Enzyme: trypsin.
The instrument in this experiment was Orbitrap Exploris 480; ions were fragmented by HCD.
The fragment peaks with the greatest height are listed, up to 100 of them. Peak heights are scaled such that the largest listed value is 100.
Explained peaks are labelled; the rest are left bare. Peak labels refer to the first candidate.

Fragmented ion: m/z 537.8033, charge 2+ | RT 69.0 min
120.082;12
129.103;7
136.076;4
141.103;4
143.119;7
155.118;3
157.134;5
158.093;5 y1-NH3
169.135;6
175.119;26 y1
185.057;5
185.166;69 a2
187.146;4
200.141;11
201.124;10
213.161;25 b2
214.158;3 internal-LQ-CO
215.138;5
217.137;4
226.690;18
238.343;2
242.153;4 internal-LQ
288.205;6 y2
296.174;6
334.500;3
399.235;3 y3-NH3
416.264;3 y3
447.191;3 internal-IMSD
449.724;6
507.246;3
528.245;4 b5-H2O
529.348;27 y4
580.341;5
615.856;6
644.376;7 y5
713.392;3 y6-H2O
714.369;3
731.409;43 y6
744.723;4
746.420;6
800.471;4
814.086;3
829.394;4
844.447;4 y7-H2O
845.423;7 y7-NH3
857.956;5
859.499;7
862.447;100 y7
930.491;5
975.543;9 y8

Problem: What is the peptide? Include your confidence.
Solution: VIMSDLQIR
Match probability: 0.99

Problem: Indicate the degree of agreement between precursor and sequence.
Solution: From the calculated m/z, 537.8024, an error of +1.6 ppm follows.

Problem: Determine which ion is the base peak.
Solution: m/z 862.447 is assigned as y7, that is, the last 7 residues (MSDLQIR), charge 1+.

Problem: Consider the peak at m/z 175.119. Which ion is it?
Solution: m/z 175.119 is assigned as y1, that is, the last residue (R), charge 1+.

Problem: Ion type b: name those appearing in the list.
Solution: b2.